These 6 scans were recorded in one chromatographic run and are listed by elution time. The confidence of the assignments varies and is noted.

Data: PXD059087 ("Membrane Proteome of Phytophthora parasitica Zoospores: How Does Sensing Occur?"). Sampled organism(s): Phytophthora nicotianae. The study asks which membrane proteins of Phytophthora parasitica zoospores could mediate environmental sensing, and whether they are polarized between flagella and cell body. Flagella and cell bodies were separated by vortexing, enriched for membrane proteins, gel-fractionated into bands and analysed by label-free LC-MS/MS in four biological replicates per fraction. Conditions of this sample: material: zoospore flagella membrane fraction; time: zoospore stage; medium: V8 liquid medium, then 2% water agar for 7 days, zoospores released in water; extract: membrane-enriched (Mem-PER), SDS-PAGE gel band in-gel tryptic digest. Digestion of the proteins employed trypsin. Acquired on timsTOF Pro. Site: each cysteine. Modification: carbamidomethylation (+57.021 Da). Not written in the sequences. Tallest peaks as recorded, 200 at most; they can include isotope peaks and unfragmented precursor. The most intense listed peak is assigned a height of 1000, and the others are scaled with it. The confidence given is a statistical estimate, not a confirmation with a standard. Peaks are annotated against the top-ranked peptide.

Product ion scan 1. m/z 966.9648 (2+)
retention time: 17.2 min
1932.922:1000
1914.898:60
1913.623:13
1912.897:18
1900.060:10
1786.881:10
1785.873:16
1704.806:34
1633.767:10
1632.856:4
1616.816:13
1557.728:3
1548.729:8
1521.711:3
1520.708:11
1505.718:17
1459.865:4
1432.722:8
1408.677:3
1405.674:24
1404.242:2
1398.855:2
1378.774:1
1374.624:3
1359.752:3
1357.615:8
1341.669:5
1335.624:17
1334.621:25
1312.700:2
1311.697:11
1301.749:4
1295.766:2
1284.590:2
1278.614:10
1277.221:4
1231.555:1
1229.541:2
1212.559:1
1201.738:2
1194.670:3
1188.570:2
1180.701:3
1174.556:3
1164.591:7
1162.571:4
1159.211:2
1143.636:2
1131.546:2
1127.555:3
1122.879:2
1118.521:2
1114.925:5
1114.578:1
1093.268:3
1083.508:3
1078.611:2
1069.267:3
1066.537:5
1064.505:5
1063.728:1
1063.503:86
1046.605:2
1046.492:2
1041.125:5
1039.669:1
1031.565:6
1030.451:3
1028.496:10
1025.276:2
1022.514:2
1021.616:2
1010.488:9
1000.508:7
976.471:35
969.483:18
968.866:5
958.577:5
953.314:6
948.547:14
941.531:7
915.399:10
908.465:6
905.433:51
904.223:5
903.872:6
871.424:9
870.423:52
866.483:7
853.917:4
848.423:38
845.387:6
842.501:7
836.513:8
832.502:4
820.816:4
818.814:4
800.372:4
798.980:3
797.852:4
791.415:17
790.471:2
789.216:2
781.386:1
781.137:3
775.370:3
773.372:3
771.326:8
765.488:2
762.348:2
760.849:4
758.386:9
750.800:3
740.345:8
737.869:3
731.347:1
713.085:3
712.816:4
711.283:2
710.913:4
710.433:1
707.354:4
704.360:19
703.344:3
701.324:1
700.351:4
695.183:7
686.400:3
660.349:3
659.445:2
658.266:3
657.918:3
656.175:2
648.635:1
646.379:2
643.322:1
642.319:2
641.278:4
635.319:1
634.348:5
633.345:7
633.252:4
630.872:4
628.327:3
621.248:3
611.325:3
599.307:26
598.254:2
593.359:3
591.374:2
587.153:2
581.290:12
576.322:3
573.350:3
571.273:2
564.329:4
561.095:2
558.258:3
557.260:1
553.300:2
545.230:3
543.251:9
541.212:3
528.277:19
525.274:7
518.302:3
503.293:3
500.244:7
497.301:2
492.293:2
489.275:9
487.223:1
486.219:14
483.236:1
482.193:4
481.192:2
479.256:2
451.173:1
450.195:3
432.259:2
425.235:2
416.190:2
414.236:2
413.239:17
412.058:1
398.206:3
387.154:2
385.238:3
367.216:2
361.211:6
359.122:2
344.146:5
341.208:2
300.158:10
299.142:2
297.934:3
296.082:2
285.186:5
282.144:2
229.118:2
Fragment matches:
prec: 1932.922
y13: 1063.503
b9: 870.423
y11: 905.433
y10: 848.423
y12: 976.471
y20: 1704.806
b6: 599.307
y16: 1334.621
y17: 1405.674
b5: 528.277
y8: 704.360
b4: 413.239
y16 isotope: 1335.624
b21: 1785.873
b6-H2O: 581.290
y18: 1520.708
b3: 300.158
b21 isotope: 1786.881
y19: 1633.767
b11: 1028.496
y5: 489.275
b11-H2O: 1010.488
b9 isotope: 871.424
b16: 1357.615
y3: 361.211
y13 isotope: 1064.505
y14: 1162.571
y18++: 760.849
y9-H2O: 773.372
y18 isotope: 1521.711
y17++: 703.344
int(DAGD): 359.122
y13-NH3: 1046.492
y4-H2O: 414.236
b2: 229.118
b3-H2O: 282.144
Peptide: VEAIDAGDVSAGGSAGSGAK(me)AE (50%) / VEAIDAGDVSAGGSAGSGAKAE(me) (30%) / another sequence or form (20%)
The peaks do not settle the modification site.
From protein: Ubiquitin-like domain-containing protein (AM587_10015788, W2J5J9)

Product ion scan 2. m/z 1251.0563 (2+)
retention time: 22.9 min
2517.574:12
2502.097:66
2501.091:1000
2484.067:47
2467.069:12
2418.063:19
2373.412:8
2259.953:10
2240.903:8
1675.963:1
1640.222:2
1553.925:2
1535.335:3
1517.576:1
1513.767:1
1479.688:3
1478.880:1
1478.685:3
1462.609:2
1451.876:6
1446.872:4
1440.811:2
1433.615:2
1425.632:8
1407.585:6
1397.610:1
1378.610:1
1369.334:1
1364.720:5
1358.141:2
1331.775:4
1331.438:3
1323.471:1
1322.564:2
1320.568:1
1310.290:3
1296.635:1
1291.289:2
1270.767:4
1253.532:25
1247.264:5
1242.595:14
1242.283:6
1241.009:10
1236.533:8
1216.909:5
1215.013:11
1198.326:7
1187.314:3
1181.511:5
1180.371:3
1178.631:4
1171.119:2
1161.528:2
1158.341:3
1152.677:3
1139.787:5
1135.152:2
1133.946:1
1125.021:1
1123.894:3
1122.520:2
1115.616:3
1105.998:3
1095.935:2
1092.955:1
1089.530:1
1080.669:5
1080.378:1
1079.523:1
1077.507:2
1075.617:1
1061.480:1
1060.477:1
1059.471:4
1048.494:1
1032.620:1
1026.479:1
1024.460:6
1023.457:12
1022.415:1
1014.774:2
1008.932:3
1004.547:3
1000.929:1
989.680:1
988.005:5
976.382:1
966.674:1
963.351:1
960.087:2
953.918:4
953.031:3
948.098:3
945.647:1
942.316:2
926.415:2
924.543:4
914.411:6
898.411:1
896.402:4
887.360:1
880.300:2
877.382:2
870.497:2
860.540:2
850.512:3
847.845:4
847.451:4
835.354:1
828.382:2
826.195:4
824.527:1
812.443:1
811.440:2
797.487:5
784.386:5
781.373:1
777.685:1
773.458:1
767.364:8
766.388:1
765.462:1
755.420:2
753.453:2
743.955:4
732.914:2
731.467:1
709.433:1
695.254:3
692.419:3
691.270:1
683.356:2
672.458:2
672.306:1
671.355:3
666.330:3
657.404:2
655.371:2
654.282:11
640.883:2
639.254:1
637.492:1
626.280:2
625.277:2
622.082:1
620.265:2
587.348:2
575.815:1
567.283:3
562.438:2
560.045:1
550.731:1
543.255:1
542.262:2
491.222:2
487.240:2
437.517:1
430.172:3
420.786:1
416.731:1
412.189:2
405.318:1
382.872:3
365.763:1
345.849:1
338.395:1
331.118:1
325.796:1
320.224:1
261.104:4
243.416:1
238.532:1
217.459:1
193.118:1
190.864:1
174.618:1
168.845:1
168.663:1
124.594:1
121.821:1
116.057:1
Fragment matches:
y9: 1023.457
y20-H2O: 2240.903
y13-H2O: 1407.585
y9 isotope: 1024.460
y11: 1181.511
b5: 542.262
y8: 926.415
y7: 766.388
Peptide: QLQDGQIEYEDGTPCTTSQMAK at M+1 (40%) / QLQ(deam)DGQIEYEDGTPCTTSQMAK (10%) / QLQDGQ(deam)IEYEDGTPCTTSQMAK (5%) / another sequence or form (45%)

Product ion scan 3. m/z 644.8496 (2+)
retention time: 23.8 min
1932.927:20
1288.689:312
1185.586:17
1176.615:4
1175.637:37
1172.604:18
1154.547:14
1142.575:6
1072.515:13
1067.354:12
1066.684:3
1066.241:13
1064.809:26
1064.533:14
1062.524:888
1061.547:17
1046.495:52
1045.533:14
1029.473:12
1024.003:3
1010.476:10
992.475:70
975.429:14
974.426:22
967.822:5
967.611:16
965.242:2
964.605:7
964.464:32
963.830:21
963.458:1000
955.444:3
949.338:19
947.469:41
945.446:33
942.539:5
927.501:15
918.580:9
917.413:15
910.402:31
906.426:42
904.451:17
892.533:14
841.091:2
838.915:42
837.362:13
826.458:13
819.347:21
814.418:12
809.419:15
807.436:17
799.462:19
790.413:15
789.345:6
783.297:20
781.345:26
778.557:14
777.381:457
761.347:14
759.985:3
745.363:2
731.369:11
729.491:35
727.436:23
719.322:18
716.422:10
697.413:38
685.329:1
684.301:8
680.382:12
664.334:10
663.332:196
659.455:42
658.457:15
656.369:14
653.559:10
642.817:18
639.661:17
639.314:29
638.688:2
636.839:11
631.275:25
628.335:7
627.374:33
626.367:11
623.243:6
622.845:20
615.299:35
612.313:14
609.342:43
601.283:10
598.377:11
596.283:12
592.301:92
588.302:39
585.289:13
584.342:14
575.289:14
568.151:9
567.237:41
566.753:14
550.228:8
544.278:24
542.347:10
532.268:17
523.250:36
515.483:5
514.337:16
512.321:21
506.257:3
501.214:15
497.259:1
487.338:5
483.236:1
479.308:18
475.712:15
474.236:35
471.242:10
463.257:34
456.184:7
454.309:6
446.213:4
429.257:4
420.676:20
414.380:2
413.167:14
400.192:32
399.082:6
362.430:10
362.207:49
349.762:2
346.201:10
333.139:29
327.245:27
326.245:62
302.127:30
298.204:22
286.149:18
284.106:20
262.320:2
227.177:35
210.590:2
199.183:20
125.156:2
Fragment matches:
y8: 963.458
y9: 1062.524
y7: 777.381
y6: 663.332
y5: 592.301
b3: 326.245
y3: 362.207
b5-NH3: 609.342
y10++: 588.302
b6: 697.413
y10: 1175.637
y9-NH3++: 523.250
b2: 227.177
y4: 463.257
y8-H2O: 945.446
y8 isotope: 964.464
b3 isotope: 327.245
b4: 512.321
a2: 199.183
b8: 927.501
int(WNAQ(deam)): 501.214
b7-NH3: 809.419
b7: 826.458
b6-NH3: 680.382
a5: 598.377
b5: 626.367
int(VWNA): 471.242
y6 isotope: 664.334
b10: 1142.575
Peptide: LIVWNAQ(deam)TTNK (99%)
Residues whose order the peaks leave open: T9-N10

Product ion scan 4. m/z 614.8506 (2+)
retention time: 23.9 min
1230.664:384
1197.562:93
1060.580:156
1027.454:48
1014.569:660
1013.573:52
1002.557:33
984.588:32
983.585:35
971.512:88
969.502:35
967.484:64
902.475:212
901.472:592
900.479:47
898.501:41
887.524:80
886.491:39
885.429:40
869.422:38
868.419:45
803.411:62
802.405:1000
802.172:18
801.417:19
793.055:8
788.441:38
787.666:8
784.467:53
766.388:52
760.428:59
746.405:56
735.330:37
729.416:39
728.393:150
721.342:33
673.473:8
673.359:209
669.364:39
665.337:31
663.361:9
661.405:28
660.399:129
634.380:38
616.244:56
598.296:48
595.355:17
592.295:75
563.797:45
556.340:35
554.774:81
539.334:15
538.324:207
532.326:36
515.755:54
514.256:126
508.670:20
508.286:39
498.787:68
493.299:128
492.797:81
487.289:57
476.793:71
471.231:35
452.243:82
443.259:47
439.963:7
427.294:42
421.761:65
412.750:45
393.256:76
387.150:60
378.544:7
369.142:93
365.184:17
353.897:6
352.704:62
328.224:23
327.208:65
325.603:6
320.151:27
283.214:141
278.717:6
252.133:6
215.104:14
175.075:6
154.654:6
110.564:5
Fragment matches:
y7: 802.405
y9: 1014.569
y8: 901.472
y8 isotope: 902.475
y6: 673.359
b5-H2O: 538.324
y9-H2O++: 498.787
y7 isotope: 803.411
b4: 427.294
b5: 556.340
b3: 328.224
b6-H2O: 595.355
Peptide: TLIVEGQAQ(deam)LR (50%) / TLIVEGQ(deam)AQLR (35%) / another sequence or form (15%)
The peaks do not settle the modification site.

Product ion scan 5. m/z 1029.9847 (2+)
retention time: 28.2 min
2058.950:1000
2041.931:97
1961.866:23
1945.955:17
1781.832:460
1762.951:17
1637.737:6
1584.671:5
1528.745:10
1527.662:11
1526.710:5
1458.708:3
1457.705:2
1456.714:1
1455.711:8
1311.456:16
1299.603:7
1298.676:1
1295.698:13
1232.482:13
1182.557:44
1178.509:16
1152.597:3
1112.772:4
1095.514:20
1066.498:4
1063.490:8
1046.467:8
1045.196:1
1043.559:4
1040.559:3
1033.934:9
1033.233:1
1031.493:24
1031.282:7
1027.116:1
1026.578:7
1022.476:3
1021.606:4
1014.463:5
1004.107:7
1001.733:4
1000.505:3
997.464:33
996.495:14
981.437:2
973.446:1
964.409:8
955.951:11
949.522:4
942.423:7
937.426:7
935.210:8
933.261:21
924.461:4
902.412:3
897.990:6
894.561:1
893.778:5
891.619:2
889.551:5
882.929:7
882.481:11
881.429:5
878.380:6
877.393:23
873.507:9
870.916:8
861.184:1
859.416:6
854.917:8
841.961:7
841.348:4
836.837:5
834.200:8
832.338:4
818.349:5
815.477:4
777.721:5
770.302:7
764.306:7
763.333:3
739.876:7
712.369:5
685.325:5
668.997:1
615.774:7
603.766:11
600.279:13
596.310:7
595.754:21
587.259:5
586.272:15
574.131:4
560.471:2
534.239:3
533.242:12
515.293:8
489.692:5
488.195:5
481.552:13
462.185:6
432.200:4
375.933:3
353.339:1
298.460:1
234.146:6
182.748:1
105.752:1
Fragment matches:
y17: 1781.832
y11: 1182.557
b8: 877.393
y10: 1095.514
b11: 1178.509
b6-H2O: 586.272
int(PGTACI): 600.279
b5: 533.242
b9: 964.409
b10: 1063.490
b10-NH3: 1046.467
b7: 764.306
y2: 234.146
y14: 1526.710
y8: 881.429
Peptide: NYPGTACISVN(deam)NYGDVVSK (80%) / NYPGTACISVNN(deam)YGDVVSK (5%) / another sequence or form (15%)
The peaks do not settle the modification site.
From protein: Tenascin-X (AM587_10013339, W2J8M9)

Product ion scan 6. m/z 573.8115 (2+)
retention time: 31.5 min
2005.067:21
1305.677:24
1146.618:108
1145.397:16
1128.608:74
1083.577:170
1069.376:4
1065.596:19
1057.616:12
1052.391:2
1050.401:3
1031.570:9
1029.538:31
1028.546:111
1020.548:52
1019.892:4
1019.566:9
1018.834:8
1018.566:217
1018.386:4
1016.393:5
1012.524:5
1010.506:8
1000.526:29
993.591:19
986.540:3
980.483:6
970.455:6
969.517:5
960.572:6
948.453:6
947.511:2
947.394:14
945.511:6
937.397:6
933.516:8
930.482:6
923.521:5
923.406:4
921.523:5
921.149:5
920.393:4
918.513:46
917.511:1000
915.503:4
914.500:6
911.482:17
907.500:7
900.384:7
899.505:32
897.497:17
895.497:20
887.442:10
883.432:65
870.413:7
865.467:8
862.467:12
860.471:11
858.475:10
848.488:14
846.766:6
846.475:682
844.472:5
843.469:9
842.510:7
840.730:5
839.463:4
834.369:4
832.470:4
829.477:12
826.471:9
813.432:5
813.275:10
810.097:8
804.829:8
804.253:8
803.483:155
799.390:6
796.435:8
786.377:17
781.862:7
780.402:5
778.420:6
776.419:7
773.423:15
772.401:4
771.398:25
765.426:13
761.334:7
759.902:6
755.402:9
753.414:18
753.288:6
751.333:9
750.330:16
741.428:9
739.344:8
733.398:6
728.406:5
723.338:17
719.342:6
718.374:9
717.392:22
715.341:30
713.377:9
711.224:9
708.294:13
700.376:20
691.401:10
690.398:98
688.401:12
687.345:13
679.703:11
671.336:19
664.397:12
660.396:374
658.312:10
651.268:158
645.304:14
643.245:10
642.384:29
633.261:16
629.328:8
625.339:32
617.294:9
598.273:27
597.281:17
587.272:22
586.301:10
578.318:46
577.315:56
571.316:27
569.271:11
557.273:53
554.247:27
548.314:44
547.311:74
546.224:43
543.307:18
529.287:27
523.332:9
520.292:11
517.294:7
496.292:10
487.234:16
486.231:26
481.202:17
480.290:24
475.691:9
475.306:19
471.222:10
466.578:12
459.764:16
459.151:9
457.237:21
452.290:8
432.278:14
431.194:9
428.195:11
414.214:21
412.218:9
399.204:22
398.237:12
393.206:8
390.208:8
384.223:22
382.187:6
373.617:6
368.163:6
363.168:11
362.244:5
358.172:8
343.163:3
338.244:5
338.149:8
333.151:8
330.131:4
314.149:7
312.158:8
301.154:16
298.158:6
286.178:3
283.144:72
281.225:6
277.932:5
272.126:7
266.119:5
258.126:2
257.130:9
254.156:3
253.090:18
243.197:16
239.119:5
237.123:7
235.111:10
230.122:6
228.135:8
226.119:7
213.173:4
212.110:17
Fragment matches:
y8: 917.511
y7: 846.475
y6: 660.396
y9: 1018.566
prec: 1146.618
y5: 547.311
b4-H2O: 283.144
y8 isotope: 918.513
y5 isotope: 548.314
y8-H2O: 899.505
b7: 715.341
b10: 1000.526
y6-H2O: 642.384
b8: 786.377
b4: 301.154
y4: 432.278
a7: 687.345
y9 isotope: 1019.566
int(ALT): 286.178
int(AW): 258.126
Peptide: GATAWIDALTK (99%)
Peptide ends: one end was not made by the enzyme
Residues whose order the peaks leave open: G1-A2, L9-T10